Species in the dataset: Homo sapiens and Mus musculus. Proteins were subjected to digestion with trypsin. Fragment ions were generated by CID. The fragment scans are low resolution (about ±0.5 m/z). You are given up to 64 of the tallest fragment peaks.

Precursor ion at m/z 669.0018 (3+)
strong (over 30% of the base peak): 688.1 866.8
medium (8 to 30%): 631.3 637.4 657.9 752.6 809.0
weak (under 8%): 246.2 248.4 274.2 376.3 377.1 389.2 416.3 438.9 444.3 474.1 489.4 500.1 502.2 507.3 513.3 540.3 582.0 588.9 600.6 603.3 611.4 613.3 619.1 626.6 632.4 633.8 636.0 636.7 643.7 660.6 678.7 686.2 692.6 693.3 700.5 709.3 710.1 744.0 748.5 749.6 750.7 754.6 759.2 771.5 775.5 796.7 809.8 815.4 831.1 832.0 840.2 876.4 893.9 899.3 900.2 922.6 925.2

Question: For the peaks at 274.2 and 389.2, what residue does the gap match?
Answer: That is a gap of 115.0, so it matches aspartate (D) (residue mass 115.0).

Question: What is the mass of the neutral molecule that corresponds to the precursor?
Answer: 2003.984 Da, calculated as (m/z − 1.00728) × 3.

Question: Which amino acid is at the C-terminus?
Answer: K, that is, lysine.

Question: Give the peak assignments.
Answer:
376.3,y1
876.4,y5
582.0,y8++
688.1,y10++
752.6,y11++
809.0,y12++
866.8,y13++
274.2,b2
389.2,b3
631.3,b5
613.3,b5-H2O
246.2,a2
632.4,b5 isotope

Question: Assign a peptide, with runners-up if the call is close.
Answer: C[Carbamidomethyl]IDLEPDNATTYVHK[TMT6plex]
Estimated confidence: 99%
Close rivals: none

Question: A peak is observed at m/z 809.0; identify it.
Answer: m/z 809.0 corresponds to y12++, i.e. the last 12 residues (LEPDNATTYVHK), charge 2+.